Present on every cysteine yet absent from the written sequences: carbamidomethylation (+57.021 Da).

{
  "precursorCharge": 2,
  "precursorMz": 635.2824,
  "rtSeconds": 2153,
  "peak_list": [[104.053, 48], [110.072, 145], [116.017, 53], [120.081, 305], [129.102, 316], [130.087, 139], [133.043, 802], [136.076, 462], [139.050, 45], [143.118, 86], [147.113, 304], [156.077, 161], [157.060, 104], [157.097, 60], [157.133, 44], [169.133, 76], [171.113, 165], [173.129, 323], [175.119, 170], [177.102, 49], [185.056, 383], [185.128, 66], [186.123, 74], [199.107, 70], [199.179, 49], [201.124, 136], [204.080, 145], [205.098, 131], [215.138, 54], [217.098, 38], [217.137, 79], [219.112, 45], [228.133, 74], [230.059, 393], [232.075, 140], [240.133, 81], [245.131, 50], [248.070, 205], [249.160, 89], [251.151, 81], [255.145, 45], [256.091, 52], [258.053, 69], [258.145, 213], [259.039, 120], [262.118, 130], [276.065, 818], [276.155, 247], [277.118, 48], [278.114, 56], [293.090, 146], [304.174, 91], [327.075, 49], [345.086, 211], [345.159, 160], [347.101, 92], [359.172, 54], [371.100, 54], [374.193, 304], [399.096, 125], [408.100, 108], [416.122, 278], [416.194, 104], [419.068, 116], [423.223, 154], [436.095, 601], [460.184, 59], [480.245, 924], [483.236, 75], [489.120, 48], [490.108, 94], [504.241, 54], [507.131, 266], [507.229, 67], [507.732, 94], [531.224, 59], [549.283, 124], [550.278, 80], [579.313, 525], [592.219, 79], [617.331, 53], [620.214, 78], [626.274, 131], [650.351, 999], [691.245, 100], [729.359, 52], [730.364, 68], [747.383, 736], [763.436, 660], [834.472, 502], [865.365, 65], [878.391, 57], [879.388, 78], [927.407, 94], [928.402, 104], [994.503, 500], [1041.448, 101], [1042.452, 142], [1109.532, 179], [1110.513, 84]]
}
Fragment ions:
147.11 → y(1) +K
276.16 → y(2) +E
423.22 → y(3) +F
480.25 → y(4) +G
579.31 → y(5) +V
650.35 → y(6) +A
763.44 → y(7) +L
834.47 → y(8) +A
994.50 → y(9) +C
1109.53 → y(10) +D
276.07 → b(2) +CD
436.10 → b(3) +C
507.13 → b(4) +A
620.21 → b(5) +L
129.10 → y(1)-H2O
130.09 → y(1)-NH3
258.15 → y(2)-H2O
258.05 → b(2)-H2O
489.12 → b(4)-H2O
133.04 → a(1)
248.07 → a(2)
408.10 → a(3)
592.22 → a(5)
626.27 → precursor-H2O^2
143.12 → AV-CO internal
157.10 → VG internal
157.13 → AL-CO internal
171.11 → AV internal
177.10 → GF-CO internal
185.13 → AL internal
204.08 → CA-CO internal
205.10 → GF internal
228.13 → AVG internal
232.08 → CA internal
277.12 → FE internal
345.16 → CAL internal
347.10 → DCA internal
416.19 → CALA internal
460.18 → DCAL internal
120.08 → F immonium
Leading candidate: CDCALAVGFEK - 99%
Modifications: only the fixed ones
Molecular formula: C53H84N14O18S2
Calculated mass: 1268.5529 Da
Precursor mass error: -2.1 ppm
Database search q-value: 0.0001
Measured neutral mass: 1268.550 Da
Residues whose order the peaks leave open: none

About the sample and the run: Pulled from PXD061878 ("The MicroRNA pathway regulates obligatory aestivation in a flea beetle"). The specimen is from Psylliodes chrysocephalus. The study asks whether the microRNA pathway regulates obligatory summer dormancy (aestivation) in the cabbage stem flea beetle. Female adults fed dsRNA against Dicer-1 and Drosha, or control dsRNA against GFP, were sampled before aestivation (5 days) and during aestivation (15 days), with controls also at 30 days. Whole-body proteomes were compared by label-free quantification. Sample conditions: material: whole body, adult females (pool of 4). The proteins were cleaved with trypsin. Instrument = Q Exactive; fragmentation = HCD.